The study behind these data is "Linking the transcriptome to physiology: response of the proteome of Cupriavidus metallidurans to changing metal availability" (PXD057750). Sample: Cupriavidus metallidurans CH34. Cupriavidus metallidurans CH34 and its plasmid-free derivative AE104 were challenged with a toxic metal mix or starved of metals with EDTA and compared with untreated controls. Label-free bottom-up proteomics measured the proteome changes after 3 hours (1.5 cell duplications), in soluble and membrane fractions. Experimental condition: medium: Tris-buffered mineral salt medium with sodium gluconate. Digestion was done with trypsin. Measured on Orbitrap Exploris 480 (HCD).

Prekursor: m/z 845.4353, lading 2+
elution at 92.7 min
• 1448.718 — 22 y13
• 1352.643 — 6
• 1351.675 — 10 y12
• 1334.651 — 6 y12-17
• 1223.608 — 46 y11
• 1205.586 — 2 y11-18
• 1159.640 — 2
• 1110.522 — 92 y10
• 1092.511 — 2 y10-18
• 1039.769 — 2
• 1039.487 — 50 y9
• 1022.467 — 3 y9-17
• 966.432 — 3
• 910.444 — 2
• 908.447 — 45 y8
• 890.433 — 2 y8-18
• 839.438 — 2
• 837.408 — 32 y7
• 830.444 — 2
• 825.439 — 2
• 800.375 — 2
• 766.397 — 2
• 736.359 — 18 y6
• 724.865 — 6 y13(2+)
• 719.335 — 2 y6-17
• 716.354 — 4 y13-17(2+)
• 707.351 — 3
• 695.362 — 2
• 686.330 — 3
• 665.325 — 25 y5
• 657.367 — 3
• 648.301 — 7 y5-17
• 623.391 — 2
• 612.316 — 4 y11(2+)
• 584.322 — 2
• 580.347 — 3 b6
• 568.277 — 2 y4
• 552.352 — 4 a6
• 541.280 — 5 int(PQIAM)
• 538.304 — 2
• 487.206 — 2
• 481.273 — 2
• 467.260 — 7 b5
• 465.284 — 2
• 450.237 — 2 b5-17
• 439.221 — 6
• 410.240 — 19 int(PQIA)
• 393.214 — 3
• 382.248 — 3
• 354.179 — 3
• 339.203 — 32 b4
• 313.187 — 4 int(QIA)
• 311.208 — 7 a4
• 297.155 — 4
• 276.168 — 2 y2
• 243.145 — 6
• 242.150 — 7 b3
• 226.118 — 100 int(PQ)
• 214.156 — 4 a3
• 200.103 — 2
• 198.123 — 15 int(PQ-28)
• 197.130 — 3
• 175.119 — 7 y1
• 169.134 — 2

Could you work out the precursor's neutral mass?
1688.856 Da, where the mass equals 2 times (m/z − 1.00728).

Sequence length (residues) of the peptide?
16 amino acid residues.

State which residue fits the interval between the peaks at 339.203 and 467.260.
Observed difference: 128.057. Matching residue: glutamine (Q). Residue mass: 128.059.

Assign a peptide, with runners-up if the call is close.
AGIPQIAMATAPEYTR
Confidence: 99%